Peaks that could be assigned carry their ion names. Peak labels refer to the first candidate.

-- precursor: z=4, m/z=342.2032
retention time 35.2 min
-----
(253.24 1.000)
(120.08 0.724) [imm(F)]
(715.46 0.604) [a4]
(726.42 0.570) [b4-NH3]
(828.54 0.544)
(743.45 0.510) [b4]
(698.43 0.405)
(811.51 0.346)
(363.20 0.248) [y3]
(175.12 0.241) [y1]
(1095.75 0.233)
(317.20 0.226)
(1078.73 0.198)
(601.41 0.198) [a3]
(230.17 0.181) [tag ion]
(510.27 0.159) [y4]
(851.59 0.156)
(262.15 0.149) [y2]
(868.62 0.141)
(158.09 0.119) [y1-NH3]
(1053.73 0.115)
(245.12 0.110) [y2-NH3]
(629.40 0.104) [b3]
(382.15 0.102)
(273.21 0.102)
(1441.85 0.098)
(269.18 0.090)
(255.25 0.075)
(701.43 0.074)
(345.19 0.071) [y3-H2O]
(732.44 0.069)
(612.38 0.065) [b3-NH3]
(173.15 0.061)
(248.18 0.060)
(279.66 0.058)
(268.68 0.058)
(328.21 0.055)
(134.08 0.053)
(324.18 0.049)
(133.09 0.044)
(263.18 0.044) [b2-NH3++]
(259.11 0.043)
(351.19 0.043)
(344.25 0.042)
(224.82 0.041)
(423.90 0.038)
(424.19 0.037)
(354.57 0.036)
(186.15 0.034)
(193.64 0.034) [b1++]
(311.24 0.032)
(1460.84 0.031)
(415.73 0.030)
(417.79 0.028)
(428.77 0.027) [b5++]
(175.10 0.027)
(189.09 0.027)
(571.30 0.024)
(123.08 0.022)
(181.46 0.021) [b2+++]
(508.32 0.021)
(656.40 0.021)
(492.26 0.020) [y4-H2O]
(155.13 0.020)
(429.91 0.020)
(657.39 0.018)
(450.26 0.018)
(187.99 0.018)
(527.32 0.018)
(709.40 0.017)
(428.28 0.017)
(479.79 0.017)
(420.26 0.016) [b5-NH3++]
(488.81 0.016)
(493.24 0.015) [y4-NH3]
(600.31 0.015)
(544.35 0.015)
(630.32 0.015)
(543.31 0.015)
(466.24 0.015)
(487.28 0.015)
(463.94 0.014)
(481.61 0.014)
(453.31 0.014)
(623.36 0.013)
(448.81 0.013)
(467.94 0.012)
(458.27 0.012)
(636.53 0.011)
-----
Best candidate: [TMT6plex]-RRSNLFTSR - possible, 50%; else [TMT6plex]-RRSNIFTSR - possible, 50%
I/L variants: identical fragment masses.

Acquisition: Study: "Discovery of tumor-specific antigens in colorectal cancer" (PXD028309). The sample is from Homo sapiens. Recorded for this sample: material: colon tissue (tumor and matched normal adjacent tissue); clinical group: colorectal cancer patient; extract: MHC class I immunoprecipitation (W6/32); tmt channels: normal adjacent tissue (126) and tumor (127N). Digested with trypsin. Data acquired on Orbitrap Exploris 480.